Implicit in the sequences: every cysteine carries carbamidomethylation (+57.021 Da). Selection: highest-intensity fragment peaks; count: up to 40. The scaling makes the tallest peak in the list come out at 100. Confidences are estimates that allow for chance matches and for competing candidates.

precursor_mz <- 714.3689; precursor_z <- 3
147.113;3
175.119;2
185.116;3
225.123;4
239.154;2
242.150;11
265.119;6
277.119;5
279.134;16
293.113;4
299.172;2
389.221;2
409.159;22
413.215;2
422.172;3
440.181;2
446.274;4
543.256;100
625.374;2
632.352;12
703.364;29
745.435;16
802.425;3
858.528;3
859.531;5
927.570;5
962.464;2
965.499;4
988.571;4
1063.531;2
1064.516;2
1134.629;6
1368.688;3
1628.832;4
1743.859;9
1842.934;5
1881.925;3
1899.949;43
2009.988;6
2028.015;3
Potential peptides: not identified
Precursor neutral mass: 2140.085 Da

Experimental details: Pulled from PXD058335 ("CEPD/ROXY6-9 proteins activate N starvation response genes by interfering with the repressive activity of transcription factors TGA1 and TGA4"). The biological material was derived from Arabidopsis thaliana. Conditions of this sample: strain: Col-0; material: root; treatment: biotin 150 µM, 1 h; extract: streptavidin pull-down of biotinylated proteins. Enzymatic digestion was performed using trypsin. For these measurements the instrument was Q Exactive HF. Processing: isotope clusters collapsed and converted to charge 1; other peaks left as measured.